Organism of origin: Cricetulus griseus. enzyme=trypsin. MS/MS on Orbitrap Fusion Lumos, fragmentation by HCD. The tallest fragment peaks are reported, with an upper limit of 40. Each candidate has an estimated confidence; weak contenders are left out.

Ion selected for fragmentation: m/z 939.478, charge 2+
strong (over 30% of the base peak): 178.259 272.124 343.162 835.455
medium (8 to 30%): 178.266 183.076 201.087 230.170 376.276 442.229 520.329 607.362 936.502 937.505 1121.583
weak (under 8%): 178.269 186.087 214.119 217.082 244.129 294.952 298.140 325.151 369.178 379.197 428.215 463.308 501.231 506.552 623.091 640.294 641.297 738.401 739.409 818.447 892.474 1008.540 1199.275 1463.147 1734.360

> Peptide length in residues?
The peptide has 17 residues.

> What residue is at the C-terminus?
That is lysine (K).

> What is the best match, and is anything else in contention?
(+42.01)-SAAAVDTVNATPMSGSK(+229.16) (99%)

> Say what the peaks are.
183.08 is b2-H2O; 186.09 is int(NA); 201.09 is b2; 214.12 is int(VN); 217.08 is int(DT); 230.17 is whole tag; 244.13 is a3; 272.12 is b3; 325.15 is b4-H2O; 343.16 is b4; 376.28 is y1; 442.23 is b5; 463.31 is y2; 520.33 is y3; 607.36 is y4; 640.29 is b7-H2O; 738.40 is y5; 835.46 is y6; 936.50 is y7; 937.51 is y7+i; 1121.58 is y9

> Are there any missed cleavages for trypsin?
No missed cleavages.

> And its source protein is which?
Pre-mRNA-splicing factor SLU7 (Slu7, A0A8C2MD05), residues 2 to 18; it is shared, with other genes numbering 1.